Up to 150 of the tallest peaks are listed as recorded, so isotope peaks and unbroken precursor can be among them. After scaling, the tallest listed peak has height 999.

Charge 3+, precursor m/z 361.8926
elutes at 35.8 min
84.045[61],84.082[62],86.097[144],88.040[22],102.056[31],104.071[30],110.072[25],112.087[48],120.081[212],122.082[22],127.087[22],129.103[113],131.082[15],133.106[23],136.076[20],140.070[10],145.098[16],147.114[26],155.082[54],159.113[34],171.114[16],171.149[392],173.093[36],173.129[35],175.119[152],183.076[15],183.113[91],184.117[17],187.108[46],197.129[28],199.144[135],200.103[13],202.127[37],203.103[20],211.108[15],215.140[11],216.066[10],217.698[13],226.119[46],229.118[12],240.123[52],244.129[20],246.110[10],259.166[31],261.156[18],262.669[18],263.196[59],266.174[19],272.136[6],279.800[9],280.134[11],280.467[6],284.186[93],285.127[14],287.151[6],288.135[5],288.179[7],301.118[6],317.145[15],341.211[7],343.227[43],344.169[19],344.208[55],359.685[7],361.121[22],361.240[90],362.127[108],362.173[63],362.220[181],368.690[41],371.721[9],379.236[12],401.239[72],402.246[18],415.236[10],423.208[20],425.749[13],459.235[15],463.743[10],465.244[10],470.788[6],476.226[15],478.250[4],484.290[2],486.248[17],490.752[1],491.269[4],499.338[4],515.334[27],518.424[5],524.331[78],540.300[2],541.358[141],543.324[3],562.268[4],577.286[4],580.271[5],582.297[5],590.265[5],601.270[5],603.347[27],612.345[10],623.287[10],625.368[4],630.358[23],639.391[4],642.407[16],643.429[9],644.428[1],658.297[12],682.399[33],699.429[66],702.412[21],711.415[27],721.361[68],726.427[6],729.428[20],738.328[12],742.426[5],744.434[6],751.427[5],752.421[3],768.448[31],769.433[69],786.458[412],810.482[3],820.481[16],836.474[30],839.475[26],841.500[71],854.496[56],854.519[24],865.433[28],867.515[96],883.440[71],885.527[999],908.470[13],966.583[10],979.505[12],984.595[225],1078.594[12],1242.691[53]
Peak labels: y1 175.119, y4 541.358, y5 642.407, y6 699.429, y7 786.458, y8 885.527, y9 984.595, b2 199.144, y4-NH3 524.331, y4-NH3²⁺ 262.669, y6-NH3 682.399, y6-H2O²⁺ 341.211, y7-H2O 768.448, y7-NH3 769.433, y8-H2O 867.515, y9-H2O 966.583, y9-NH3²⁺ 484.290, a2 171.149, int VS-CO 159.113, int VS 187.108, int VSG-H2O 226.119, int VSG 244.129, int SGT 246.110, immonium L/I 86.097, immonium R-NH3 112.087
Leading candidate: VVVSGTPIRR, firm, 99%
Modifications: none; Theoretical neutral mass: 1082.6560 Da; Mass error: -0.1 ppm; Backbone bonds with an ion: 7 of 9; From protein: Fumarylacetoacetase (FAH, P16930); Protein positions: 166-175; Organism: Homo sapiens; Observed mass: 1082.656 Da; Stretches of unproven order: P7-R9

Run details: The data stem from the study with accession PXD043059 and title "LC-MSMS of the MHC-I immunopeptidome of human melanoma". The origin of the sample is Homo sapiens. Recorded for this sample: extract: MHC class I immunoprecipitated peptides. There was no protease digestion in this experiment. Instrument for these spectra: orbitrap.